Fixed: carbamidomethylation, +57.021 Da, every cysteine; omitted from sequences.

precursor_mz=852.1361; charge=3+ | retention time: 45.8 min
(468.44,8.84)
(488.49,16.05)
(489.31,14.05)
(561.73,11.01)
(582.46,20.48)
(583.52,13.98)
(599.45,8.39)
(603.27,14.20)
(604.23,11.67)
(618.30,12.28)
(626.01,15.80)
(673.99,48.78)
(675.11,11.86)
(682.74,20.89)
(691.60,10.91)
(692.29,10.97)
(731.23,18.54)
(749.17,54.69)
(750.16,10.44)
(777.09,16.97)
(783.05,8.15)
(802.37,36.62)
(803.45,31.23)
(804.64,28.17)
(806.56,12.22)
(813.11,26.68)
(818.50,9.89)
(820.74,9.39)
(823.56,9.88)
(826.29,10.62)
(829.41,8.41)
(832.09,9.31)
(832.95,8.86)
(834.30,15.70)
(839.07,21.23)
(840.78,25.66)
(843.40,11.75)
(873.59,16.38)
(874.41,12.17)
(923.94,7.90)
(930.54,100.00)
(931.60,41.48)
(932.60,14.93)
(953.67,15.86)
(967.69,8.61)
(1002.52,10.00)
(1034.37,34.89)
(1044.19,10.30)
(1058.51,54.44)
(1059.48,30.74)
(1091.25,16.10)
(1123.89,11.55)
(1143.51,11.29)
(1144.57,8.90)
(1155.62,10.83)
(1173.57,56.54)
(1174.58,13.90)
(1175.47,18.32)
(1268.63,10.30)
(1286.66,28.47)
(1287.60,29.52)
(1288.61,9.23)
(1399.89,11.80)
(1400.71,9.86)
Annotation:
488.49	y4
603.27	y5
802.37	y7
873.59	y8
930.54	y9
1058.51	y11
1173.57	y12
1286.66	y13
1399.89	y14
1044.19	y20++
468.44	b4
582.46	b5
953.67	b8
1155.62	b10
749.17	b13++
813.11	b15++
1034.37	b20++
967.69	b19-H2O++
691.60	b12++ or y14-H2O++
1268.63	b11 or y13-H2O
931.60	y9 M+1
1059.48	y11 M+1
1174.58	y12 M+1
1400.71	y14 M+1
ID: RVVLNKENTTIIDGAGAQADIEAR
Reliability: 99%
Modified residues: none | Monoisotopic mass: 2553.3511 Da | Precursor error: +13.8 ppm | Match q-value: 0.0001 | Neutral mass: 2553.386 Da

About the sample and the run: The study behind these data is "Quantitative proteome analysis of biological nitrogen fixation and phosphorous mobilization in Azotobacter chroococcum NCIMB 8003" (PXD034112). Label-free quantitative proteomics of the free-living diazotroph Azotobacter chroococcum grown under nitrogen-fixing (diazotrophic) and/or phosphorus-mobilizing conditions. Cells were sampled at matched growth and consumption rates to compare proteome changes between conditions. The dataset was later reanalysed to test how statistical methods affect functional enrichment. Recorded for this sample: organism: Azotobacter chroococcum; strain: NCIMB 8003; material: cells. Digestion protease: trypsin. The measurements used Orbitrap Fusion as the mass spectrometer and CID for fragmentation. Fragments were measured at unit resolution, so match them within 0.5 m/z.